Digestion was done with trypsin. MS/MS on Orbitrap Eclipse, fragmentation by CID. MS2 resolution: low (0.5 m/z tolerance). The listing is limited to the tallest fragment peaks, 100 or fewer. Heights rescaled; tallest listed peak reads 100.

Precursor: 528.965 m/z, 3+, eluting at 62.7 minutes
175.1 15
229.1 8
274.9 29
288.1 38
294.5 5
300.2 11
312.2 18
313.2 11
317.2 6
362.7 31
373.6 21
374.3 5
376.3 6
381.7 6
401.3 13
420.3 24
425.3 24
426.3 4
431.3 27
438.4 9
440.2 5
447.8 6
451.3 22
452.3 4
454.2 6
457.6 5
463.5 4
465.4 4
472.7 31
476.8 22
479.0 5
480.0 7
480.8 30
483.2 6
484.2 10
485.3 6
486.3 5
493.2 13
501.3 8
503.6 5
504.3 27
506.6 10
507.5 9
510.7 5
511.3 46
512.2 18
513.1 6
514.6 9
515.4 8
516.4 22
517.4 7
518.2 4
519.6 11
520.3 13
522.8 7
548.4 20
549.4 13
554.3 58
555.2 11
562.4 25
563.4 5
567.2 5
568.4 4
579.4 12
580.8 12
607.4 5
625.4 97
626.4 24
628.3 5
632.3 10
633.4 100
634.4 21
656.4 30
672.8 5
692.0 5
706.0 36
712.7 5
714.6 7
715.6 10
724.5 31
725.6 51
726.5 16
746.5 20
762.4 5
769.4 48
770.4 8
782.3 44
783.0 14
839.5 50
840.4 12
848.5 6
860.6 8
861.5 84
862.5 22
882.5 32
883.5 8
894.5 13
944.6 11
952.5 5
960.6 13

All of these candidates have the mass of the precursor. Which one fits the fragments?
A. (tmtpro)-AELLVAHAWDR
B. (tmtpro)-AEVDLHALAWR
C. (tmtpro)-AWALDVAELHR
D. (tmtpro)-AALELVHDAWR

Answer C: (tmtpro)-AWALDVAELHR. How many b and y ions match? 6 for A, 5 for B, 20 for C and 7 for D.

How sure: 0.99
Identified fragments:
175.1 y1 +R
312.2 y2 +H
425.3 y3 +L
554.3 y4 +E
625.4 y5 +A
724.5 y6 +V
362.7 y6^2
839.5 y7 +D
420.3 y7^2
952.5 y8 +L
476.8 y8^2
376.3 b1 +(tmtpro)-A
562.4 b2 +W
633.4 b3 +A
746.5 b4 +L
861.5 b5 +D
431.3 b5^2
960.6 b6 +V
480.8 b6^2
516.4 b7^2 +A
580.8 b8^2 +E
706.0 b10^2 +LH
607.4 y5-H2O
426.3 y3+i
555.2 y4+i
563.4 b2+i
626.4 y5+i
634.4 b3+i
840.4 y7+i
862.5 b5+i